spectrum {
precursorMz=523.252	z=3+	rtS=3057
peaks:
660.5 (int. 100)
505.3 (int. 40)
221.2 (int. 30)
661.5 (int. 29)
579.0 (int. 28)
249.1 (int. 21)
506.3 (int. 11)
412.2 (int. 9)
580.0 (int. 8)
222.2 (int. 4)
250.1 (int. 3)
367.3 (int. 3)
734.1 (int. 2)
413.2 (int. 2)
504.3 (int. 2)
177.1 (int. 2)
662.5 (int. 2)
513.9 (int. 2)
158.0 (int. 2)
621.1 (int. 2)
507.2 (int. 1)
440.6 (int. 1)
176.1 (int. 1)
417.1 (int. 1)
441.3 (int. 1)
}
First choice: TFYPEVLMM[+15.9949]HQR
Certainty: 0.45
Could also be: TFYPEVLM[+15.9949]MHQR (prob. 0.45)
Source protein: Zinc finger protein 217 (ZNF217, O75362) | Location: 719-730 | Observed mass: 1566.734 Da
Fragment ions, taking the likeliest candidate:
  660.5 y10^2
  221.2 a2
  579.0 y9^2
  249.1 b2
  412.2 b3
  734.1 y11^2
  413.2 b3+i

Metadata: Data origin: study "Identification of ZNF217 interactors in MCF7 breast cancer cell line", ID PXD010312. The biological source of the sample is Homo sapiens. Experimental condition: strain: MCF7; material: cells; treatment: pull-down with anti-ZNF217 antibody (RIME). Enzyme: trypsin. These are CID spectra acquired on LTQ Orbitrap. Fragment tolerance: 0.5 m/z.